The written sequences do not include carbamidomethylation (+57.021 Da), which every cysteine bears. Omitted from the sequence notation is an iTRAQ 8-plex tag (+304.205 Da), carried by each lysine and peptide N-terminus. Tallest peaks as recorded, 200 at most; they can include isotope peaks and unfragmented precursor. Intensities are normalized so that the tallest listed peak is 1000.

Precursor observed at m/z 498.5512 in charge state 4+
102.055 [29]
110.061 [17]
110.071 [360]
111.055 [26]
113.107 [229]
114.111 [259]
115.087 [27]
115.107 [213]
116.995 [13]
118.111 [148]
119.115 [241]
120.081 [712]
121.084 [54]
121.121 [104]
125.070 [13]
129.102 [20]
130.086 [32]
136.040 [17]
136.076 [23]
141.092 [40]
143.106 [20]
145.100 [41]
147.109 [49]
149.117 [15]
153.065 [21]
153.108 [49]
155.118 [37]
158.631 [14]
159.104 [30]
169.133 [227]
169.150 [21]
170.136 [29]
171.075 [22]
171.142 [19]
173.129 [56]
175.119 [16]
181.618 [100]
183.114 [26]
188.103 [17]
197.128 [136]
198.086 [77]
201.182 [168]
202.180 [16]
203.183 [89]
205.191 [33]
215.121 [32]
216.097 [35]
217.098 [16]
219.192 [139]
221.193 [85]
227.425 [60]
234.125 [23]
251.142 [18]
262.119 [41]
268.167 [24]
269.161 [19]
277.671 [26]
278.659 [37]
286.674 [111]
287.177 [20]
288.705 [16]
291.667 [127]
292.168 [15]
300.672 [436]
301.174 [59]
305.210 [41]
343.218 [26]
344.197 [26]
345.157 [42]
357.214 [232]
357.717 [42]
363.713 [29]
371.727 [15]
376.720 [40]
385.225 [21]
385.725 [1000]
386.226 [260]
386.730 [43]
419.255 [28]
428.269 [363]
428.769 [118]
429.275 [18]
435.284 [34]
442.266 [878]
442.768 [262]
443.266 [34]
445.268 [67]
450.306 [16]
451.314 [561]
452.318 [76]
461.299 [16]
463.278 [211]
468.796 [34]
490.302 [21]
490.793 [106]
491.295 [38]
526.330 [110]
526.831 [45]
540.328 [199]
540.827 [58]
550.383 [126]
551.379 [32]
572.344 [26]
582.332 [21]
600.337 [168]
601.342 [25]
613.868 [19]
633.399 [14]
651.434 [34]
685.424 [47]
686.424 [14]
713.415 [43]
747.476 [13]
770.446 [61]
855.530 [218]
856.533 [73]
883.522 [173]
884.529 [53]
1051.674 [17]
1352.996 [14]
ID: none found
Measured neutral mass: 1990.176 Da

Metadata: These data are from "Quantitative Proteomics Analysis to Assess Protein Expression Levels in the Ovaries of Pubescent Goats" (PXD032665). Organism of origin: Capra hircus. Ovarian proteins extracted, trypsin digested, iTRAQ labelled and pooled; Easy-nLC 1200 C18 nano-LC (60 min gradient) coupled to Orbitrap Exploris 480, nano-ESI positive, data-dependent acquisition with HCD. Conditions of this sample: strain: Anhui white goat; material: ovary; itraq mix: prepubertal and pubertal ovaries. Digestion protease: trypsin.